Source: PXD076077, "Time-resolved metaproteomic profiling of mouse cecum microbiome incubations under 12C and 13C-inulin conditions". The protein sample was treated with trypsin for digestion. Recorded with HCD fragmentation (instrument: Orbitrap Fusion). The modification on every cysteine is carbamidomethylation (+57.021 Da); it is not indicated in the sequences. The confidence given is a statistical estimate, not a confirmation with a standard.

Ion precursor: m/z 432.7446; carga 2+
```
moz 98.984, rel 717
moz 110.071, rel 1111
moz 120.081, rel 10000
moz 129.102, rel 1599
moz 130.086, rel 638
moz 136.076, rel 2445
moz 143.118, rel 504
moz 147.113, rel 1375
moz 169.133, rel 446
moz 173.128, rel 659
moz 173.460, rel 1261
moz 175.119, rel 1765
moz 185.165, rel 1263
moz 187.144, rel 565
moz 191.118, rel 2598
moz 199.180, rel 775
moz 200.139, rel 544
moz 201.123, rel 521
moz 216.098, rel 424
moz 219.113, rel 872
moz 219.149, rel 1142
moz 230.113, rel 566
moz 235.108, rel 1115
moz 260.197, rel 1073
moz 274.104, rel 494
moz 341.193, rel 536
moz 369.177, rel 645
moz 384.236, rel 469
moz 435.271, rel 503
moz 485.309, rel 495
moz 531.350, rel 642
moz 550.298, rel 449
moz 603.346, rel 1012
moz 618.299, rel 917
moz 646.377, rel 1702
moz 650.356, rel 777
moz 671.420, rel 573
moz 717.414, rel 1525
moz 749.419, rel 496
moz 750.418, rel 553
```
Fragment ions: y1 147.113, y2 260.197, y5 531.350, y6 646.377, y7 717.414, b2 219.113, y1-H2O 129.102, y1-NH3 130.086, a2 191.118, internal SL-CO 173.128, internal SL 201.123, internal DAS 274.104, imm(F) 120.081
Likeliest peptide: FADASLLK, 0.85; alternatively FADASILK, 0.10
The I/L forms fit the peaks equally well.
Mods: none
Elemental formula: C40H65N9O12
Calculated monoisotopic mass: 863.4753 Da
Precursor mass error: -0.7 ppm
Intensity explained: 52%
Cleavages seen: 5 of 7
Neutral mass: 863.475 Da
Order not fixed by the main ion series: A4-L6